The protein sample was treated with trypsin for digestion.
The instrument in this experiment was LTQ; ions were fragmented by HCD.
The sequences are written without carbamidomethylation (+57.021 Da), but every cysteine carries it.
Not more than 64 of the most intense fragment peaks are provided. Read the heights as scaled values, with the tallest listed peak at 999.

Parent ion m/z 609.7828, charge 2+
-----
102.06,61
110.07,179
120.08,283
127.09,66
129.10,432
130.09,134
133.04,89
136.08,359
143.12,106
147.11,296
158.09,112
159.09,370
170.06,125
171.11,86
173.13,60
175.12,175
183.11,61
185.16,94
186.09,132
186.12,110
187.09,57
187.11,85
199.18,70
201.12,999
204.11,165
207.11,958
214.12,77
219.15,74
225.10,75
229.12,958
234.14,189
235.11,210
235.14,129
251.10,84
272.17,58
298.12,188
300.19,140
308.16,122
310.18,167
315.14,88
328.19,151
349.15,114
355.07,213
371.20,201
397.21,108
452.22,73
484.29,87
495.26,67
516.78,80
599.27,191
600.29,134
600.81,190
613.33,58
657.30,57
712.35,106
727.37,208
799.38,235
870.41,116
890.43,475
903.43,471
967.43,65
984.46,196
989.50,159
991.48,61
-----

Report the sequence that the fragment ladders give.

Since the precursor at m/z 609.7828 has charge 2+, its neutral mass is 1217.551 Da.

y ions in order from the C-terminus, measured from water plus a proton (19.018):
y1 147.11: +128.09 = K
y2 234.14: +87.03 = S
y3 397.21: +163.07 = Y
y5 599.27: +202.06 = maybe A + M, or D + S; order not shown
y6 712.35: +113.08 = L/I
y7 799.38: +87.03 = S
y8 870.41: +71.03 = A
y9 984.46: +114.05 = N
From the end of the y ladder to the whole peptide (MH+): 234.10 = maybe A + Y, or F + S, or H + P; order not shown

b series | from N-terminus | start H+ (1.007):
b2 235.11: +234.10 = maybe A + Y, or F + S, or H + P; order not shown
b3 349.15: +114.04 = N

So far the sequence reads <234.10>NASL<202.06>YSK, with masses in place of the unread parts. Leu and Ile weigh the same, so both are written L.

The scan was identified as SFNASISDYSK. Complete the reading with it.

234.10 = SF (calculated 234.100)
202.06 = SD (calculated 202.059)
Total: 1217.556 Da calculated, 1217.551 Da from the precursor.

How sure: confident, 99%
Peak assignments:
ion	m/z
y1	147.11
y2	234.14
y3	397.21
y5	599.27
y6	712.35
y7	799.38
y8	870.41
y9	984.46
b2	235.11
b3	349.15
y1-H2O	129.10
y1-NH3	130.09
a2	207.11
imm. F	120.08
imm. Y	136.08
Apparently also in the isolation window: DLVYNELHSK (2+), giving b2 229.12, b3 328.19, y3 371.20, y4 484.29, y5 613.33, y6 727.37, y7 890.43, y8 989.50